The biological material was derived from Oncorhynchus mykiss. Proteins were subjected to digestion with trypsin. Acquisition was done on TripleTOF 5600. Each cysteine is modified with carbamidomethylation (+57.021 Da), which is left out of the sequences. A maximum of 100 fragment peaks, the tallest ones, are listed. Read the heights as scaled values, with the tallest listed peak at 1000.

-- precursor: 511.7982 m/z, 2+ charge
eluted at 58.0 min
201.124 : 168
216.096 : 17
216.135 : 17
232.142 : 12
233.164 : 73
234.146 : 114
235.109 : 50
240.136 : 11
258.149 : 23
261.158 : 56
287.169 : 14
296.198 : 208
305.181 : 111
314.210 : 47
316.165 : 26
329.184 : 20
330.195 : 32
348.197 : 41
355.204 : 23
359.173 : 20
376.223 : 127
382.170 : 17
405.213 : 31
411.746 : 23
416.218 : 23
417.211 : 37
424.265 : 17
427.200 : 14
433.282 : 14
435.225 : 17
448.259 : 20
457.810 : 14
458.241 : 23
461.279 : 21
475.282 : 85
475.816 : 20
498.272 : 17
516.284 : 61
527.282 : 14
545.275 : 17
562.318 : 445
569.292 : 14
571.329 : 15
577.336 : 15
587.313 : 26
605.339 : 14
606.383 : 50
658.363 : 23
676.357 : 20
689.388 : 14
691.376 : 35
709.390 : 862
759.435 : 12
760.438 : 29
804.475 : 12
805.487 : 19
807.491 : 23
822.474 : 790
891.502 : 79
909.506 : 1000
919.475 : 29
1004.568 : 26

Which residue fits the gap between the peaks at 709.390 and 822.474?
Delta = 113.084; match: leucine or isoleucine (L/I) (residue mass 113.084).

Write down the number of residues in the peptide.
10 residues.

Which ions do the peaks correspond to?
234.146 -> y(2) +SK | 305.181 -> y(3) +A | 376.223 -> y(4) +A | 475.282 -> y(5) +V | 562.318 -> y(6) +S | 709.390 -> y(7) +F | 355.204 -> y(7) 2+ | 822.474 -> y(8) +L | 411.746 -> y(8) 2+ | 909.506 -> y(9) +S | 201.124 -> b(2) +IS | 314.210 -> b(3) +L | 461.279 -> b(4) +F | 216.135 -> y(2)-H2O | 287.169 -> y(3)-H2O | 691.376 -> y(7)-H2O | 804.475 -> y(8)-H2O | 891.502 -> y(9)-H2O | 296.198 -> b(3)-H2O | 433.282 -> a(4) | 235.109 -> int FS | 329.184 -> int SVAA | 405.213 -> int FSVA | 435.225 -> int SLFS

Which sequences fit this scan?
ISLFSVAASK (99%)

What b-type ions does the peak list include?
b2, b3 and b4.

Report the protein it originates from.
VWFA domain-containing protein (LOC110501989, A0A8C7W8L1), residues 220 to 229.

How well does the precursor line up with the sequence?
The theoretical value, m/z 511.7977, yields a relative error of +1.0 ppm.